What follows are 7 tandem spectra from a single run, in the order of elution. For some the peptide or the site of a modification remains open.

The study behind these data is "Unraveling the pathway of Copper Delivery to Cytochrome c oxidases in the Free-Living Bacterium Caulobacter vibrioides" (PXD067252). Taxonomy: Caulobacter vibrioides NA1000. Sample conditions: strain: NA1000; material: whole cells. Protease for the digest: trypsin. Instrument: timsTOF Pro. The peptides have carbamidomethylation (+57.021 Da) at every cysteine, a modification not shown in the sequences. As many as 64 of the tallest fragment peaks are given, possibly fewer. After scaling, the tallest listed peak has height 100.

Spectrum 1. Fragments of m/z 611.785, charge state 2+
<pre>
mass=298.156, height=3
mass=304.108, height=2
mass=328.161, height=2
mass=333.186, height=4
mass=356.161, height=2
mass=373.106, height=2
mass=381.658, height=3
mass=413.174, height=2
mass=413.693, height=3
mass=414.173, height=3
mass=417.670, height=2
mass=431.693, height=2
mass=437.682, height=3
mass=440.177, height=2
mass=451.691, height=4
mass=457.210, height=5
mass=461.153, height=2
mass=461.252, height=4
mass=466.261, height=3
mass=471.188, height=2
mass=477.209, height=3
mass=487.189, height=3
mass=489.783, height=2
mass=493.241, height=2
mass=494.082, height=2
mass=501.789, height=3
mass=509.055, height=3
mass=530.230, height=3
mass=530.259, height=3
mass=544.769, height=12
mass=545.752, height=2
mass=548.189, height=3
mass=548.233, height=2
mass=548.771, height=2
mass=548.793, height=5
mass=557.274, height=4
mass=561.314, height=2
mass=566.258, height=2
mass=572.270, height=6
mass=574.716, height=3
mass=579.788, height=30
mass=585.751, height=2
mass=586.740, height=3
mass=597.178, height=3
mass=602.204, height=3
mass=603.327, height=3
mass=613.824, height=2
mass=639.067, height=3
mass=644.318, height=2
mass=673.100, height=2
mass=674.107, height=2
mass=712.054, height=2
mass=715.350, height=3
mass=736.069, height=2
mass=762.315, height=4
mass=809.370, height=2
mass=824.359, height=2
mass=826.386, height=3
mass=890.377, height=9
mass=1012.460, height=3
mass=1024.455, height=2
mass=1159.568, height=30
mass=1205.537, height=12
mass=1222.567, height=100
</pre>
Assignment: GRTEGM[Oxidation]NQWK
Posterior probability: 0.60
Observed mass: 1221.555 Da
Annotated peaks: 890.377 (b8), 762.315 (b7), 333.186 (y2), 461.252 (y3), 1012.460 (b9-64), 298.156 (b3-17), 715.350 (y6-64), 530.230 (b9-17^2), 381.658 (b7^2)

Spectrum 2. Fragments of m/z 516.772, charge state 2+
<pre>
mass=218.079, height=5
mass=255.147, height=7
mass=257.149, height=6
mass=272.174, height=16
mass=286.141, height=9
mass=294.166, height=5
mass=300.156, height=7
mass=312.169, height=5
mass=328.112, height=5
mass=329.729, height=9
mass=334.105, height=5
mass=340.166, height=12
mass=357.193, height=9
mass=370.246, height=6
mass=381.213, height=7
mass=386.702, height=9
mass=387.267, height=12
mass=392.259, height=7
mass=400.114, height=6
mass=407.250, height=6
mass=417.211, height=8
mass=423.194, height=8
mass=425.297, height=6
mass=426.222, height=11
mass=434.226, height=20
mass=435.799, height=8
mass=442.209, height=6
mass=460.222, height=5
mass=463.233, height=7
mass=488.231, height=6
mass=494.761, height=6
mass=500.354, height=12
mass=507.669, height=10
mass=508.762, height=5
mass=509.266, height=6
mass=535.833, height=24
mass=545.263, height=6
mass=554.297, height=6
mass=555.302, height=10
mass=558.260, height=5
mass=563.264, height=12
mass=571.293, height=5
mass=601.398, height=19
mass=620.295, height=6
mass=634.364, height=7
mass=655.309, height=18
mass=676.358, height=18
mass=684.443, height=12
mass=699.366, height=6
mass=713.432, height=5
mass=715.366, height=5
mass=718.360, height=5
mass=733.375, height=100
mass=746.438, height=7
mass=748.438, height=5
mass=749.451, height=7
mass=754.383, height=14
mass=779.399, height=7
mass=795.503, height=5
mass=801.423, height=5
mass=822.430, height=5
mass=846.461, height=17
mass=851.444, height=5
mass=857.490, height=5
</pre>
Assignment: WLGLESEAK
Posterior probability: 0.99
Calculated mass: 1031.5288 Da
Species: Caulobacter vibrioides
Observed mass: 1031.529 Da
Annotated peaks: 733.375 (y7), 434.226 (y4), 676.358 (y6), 846.461 (y8), 272.174 (a2), 563.264 (y5), 357.193 (b3), 300.156 (internal GLE), 545.263 (y5-18), 715.366 (y7-18)

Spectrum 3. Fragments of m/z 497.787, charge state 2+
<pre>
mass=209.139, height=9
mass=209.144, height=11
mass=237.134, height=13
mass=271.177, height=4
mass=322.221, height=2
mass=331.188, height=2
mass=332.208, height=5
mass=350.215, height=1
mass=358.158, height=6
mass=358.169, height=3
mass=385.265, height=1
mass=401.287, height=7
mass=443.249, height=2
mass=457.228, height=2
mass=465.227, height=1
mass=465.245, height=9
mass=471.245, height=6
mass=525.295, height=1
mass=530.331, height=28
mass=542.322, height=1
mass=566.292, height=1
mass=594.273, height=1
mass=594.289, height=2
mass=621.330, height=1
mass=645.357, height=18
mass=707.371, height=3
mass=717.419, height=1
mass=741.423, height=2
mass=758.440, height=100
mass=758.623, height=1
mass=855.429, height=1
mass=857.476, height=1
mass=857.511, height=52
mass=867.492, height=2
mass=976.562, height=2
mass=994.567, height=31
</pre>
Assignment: HVLDELLR
Posterior probability: 0.99
Calculated mass: 993.5607 Da
Species: Caulobacter vibrioides
Observed mass: 993.559 Da
Annotated peaks: 758.440 (y6), 857.511 (y7), 994.567 (precursor), 530.331 (y4), 645.357 (y5), 237.134 (b2), 209.139 (a2), 465.245 (b4), 401.287 (y3), 471.245 (internal LDEL), 358.158 (internal LDE), 332.208 (b3-18), 271.177 (y2-17), 707.371 (b6), 594.289 (b5), 322.221 (a3), 457.228 (internal VLDE), 350.215 (b3), 566.292 (a5)

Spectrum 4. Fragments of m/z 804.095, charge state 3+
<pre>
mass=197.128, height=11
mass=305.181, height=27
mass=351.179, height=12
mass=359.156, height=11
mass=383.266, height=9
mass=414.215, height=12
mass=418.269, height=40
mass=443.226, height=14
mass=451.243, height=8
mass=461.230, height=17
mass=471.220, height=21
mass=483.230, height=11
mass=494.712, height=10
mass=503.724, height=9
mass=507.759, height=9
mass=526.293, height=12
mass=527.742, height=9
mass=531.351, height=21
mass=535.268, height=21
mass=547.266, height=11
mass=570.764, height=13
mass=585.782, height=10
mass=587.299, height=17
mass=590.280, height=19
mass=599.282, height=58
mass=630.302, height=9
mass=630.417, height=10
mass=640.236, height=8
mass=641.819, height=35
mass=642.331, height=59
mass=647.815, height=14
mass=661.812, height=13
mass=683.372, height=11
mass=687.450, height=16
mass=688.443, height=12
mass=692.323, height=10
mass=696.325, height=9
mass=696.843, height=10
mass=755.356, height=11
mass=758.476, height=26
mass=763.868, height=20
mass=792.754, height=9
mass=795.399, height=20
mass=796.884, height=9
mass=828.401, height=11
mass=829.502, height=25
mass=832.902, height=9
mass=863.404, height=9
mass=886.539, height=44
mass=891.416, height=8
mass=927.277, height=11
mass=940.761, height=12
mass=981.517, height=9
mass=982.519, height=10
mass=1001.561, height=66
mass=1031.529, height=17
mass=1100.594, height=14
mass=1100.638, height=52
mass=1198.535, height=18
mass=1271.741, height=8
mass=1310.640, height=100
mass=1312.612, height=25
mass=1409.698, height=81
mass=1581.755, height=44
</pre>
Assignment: VNHVHHAGNSSGIVDGAAGVLIGTK
Posterior probability: 0.99
Calculated mass: 2409.2513 Da
Species: Caulobacter vibrioides
Observed mass: 2409.263 Da
Annotated peaks: 1310.640 (b13), 1409.698 (b14), 1001.561 (y11), 599.282 (b12^2), 1100.638 (y12), 1581.755 (b16), 886.539 (y10), 418.269 (y4), 305.181 (y3), 758.476 (y8), 829.502 (y9), 531.351 (y5), 795.399 (b7), 590.280 (b12-18^2), 587.299 (b5), 687.450 (y7), 570.764 (b11^2), 351.179 (b3), 630.417 (y6), 696.843 (b14-17^2), 383.266 (internal GVLI)

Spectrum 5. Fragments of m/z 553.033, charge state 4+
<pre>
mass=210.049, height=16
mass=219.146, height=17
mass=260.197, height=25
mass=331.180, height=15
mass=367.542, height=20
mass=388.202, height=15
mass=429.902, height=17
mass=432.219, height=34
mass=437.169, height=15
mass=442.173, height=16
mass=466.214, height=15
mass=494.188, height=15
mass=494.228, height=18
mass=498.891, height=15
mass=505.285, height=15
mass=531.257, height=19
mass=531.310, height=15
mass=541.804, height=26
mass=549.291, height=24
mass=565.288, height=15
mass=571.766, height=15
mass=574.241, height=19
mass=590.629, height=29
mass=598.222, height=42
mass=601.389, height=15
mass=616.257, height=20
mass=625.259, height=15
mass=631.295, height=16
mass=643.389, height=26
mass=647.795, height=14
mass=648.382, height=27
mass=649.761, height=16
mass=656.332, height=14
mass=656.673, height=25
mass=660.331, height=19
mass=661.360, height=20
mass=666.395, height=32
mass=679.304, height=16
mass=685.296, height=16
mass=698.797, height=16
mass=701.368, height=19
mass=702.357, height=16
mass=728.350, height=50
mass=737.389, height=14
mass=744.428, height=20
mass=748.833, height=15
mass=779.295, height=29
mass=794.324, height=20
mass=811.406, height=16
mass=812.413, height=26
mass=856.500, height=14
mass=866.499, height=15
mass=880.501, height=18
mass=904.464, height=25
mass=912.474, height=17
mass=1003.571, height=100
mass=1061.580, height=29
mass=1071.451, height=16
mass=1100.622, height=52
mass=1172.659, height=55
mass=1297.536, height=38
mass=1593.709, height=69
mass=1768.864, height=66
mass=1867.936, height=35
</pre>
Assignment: MLPVFGYDDAPHGHAEVILK
Posterior probability: 0.90
Calculated mass: 2208.1038 Da
Species: Caulobacter vibrioides
Observed mass: 2208.103 Da
Annotated peaks: 1003.571 (y9), 1768.864 (y16), 1100.622 (y10), 1867.936 (y17), 541.804 (y10-18^2), 260.197 (y2), 367.542 (y10^3), 701.368 (y13^2), 811.406 (y15^2), 866.499 (y8), 601.389 (y5)

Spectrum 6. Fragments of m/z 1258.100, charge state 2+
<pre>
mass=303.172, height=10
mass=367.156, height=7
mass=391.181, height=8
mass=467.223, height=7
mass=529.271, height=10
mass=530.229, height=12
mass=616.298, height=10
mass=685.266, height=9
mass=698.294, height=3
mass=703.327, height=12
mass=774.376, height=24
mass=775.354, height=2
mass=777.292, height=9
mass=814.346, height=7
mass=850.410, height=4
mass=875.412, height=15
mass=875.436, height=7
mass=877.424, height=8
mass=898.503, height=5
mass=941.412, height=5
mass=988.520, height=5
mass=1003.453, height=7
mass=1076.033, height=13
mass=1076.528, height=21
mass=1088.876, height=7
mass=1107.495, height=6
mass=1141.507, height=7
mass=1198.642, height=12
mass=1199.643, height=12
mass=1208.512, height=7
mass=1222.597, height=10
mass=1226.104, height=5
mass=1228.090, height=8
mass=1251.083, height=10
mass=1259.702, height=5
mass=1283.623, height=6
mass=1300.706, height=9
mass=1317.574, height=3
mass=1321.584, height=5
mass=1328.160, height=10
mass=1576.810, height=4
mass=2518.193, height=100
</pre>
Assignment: M[Oxidation]FAQGFNEFQTPILTASSPEGAR
Posterior probability: 0.90
Calculated mass: 2514.1849 Da
Species: Caulobacter vibrioides
Observed mass: 2514.185 Da
Annotated peaks: 774.376 (y8), 875.412 (y9), 1199.643 (y12 iso1), 1198.642 (y12), 703.327 (y7), 529.271 (y5), 303.172 (y3), 616.298 (y6), 988.520 (y10), 1226.104 (precursor-64^2), 698.294 (b6), 1317.574 (b11)

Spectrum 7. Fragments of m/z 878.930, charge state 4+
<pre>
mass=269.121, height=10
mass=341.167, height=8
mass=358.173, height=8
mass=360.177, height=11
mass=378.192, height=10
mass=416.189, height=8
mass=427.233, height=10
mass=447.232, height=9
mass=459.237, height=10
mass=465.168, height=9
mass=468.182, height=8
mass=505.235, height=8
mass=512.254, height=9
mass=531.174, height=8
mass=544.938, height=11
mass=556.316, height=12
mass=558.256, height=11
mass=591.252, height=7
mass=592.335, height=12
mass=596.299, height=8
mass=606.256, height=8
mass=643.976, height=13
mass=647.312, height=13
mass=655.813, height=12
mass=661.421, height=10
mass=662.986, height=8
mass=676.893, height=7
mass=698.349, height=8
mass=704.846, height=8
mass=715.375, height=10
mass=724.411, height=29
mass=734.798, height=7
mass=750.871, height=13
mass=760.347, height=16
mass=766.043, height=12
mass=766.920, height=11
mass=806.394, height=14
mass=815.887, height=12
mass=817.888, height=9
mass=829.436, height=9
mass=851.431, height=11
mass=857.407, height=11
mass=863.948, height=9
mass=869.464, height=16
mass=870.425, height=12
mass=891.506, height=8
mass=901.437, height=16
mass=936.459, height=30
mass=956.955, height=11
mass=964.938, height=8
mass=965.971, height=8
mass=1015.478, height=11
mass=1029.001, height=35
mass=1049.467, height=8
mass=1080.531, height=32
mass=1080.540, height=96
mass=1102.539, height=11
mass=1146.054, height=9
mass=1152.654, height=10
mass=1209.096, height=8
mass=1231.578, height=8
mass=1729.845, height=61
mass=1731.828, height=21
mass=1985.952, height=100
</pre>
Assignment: HGPTSEWDTAAGHAVLVAAGGAFTQPDGSPFLYGK
Posterior probability: 0.90
Calculated mass: 3511.6797 Da
Species: Caulobacter vibrioides
Observed mass: 3511.691 Da
Annotated peaks: 1985.952 (b21), 1080.540 (y10), 1729.845 (b17), 1029.001 (b22^2), 936.459 (b19^2), 724.411 (y6), 901.437 (b28^3), 815.887 (b16^2), 1102.539 (b23^2), 851.431 (y8-17), 596.299 (y11-17^2), 591.252 (b6-18)